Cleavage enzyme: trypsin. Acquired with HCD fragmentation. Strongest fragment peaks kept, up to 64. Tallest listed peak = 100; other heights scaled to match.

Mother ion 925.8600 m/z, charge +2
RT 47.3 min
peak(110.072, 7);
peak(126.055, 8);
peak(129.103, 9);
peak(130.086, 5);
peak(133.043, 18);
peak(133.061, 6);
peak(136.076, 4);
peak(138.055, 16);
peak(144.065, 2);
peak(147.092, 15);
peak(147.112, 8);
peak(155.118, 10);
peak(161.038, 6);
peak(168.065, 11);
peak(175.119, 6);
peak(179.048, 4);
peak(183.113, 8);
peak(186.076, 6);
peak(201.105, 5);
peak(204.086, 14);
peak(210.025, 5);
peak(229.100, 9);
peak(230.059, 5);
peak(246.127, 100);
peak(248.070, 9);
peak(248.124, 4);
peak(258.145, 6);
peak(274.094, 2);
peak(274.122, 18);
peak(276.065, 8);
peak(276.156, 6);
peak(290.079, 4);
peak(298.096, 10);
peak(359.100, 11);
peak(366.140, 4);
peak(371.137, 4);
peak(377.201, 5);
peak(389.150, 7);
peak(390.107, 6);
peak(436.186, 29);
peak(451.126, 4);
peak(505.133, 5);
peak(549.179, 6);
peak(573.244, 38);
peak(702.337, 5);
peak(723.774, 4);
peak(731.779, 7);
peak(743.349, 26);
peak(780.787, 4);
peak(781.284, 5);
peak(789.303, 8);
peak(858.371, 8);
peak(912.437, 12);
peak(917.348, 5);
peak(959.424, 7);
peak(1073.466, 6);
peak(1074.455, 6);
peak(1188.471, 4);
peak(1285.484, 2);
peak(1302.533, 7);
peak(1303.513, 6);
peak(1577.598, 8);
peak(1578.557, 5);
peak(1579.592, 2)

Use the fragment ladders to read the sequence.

Precursor m/z 925.8600 at 2+ works out to 1849.705 Da neutral mass.

The y series goes from the C-terminus, and its starting value is water plus a proton (19.018):
y1 147.112: +128.094 = K
y2 276.156: +129.044 = E
y3 436.186: +160.030 = C(+57.02)
y4 573.244: +137.058 = H
y6 743.349: +170.105 = tentatively A + V, or G + L/I, order unknown
y7 858.371: +115.022 = D
y8 959.424: +101.053 = T
y9 1073.466: +114.042 = N
y11 1302.533: +229.067 = tentatively D + N, order unknown
y13 1577.598: +275.065 = tentatively C(+57.02) + D, order unknown
From the last y ion to the intact peptide (MH+): 273.11 = tentatively C(+57.02) + L/I, or S + W, order unknown

b series, read from the N-terminus, beginning at a proton (1.007):
b2 274.122: +273.115 = tentatively C(+57.02) + L/I, or S + W, order unknown
b3 389.150: +115.028 = a gap consistent with D
b4 549.179: +160.029 = C(+57.02)

Partial sequence: <gap 273.115><gap 115.028>C(cam)<gap 229.067>NTD<gap 170.105>HC(cam)EK.

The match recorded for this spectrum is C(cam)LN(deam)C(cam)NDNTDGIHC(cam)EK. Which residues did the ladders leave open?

Gap 273.115 -> C(cam)L (273.115)
Gap 115.028 -> N(deam) (115.027)
Gap 229.067 -> ND (229.070)
Gap 170.105 -> GI (170.106)
Whole peptide: calculated 1849.703 Da, measured 1849.705.

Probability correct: 99%
Assignments:
* 147.11 = y1
* 276.16 = y2
* 436.19 = y3
* 573.24 = y4
* 743.35 = y6
* 858.37 = y7
* 959.42 = y8
* 1073.47 = y9
* 1302.53 = y11
* 731.78 = y12++
* 1577.60 = y13
* 789.30 = y13++
* 274.12 = b2
* 389.15 = b3
* 549.18 = b4
* 129.10 = y1-H2O
* 130.09 = y1-NH3
* 258.15 = y2-H2O
* 780.79 = y13-NH3++
* 371.14 = b3-H2O
* 133.04 = a1
* 246.13 = a2
* 917.35 = parent-NH3++
* 248.07 = internal N(deam)C(cam)-CO
* 276.07 = internal N(deam)C(cam)
* 290.08 = internal C(cam)E
* 298.10 = internal HC(cam)
* 390.11 = internal N(deam)C(cam)N
* 505.13 = internal N(deam)C(cam)ND
* 110.07 = Imm-H
* 781.28 = y13-NH3++ 13C